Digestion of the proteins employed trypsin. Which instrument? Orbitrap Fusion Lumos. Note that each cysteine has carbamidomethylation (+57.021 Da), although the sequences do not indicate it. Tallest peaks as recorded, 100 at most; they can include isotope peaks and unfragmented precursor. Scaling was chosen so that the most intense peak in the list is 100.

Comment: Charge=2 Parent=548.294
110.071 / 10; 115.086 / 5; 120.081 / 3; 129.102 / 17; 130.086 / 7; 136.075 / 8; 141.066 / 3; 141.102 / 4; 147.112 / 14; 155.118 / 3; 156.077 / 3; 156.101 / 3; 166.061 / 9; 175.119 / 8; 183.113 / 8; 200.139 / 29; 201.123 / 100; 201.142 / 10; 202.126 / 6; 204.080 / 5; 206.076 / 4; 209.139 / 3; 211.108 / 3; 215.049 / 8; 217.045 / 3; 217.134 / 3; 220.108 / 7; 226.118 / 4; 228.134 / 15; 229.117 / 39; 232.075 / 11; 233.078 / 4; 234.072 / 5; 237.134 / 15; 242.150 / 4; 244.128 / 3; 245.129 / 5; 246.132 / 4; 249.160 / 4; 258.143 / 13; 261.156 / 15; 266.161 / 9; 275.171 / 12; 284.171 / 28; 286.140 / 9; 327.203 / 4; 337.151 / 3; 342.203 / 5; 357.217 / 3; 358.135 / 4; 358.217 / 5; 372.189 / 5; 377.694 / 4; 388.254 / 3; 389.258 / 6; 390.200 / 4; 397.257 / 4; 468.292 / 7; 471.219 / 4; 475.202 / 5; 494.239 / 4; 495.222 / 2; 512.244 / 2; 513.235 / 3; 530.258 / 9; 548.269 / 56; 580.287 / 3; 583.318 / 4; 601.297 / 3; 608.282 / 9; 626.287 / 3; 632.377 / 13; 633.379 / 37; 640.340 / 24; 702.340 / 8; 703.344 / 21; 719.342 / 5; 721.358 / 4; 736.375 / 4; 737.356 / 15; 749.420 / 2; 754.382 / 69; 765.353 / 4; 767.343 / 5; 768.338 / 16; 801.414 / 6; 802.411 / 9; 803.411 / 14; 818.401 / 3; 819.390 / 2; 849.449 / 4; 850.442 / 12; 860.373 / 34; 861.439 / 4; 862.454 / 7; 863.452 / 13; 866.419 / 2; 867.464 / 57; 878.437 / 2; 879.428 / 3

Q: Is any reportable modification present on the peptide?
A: No.

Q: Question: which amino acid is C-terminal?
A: Lysine, K.

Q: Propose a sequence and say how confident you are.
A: DIINGDAIHK [0.99]

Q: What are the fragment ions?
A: y1 147.112 | y2 284.171 | y3 397.257 | y4 468.292 | y5 583.318 | y6 640.340 | y7 754.382 | y7^2 377.694 | y8 867.464 | b2 229.117 | b3 342.203 | y1-18 129.102 | y1-17 130.086 | y2-18 266.161 | y7-18 736.375 | y7-17 737.356 | y8-18 849.449 | y8-17 850.442 | b2-18 211.108 | a2 201.123 | IN-28 internal 200.139 | IN internal 228.134 | NGDA internal 358.135 | H immonium 110.071 | IN-28 internal isotope 201.142 | a2 isotope 202.126

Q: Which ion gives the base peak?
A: The peak at m/z 201.123 is the ion a2, which here means the first 2 residues (DI), charge 1+, minus CO.

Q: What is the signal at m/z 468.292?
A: Identity of m/z 468.292: y4 - the last 4 residues (AIHK), charge 1+.

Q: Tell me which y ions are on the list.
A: y1, y2, y3, y4, y5, y6, y7 and y8.

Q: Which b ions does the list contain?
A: b2 and b3.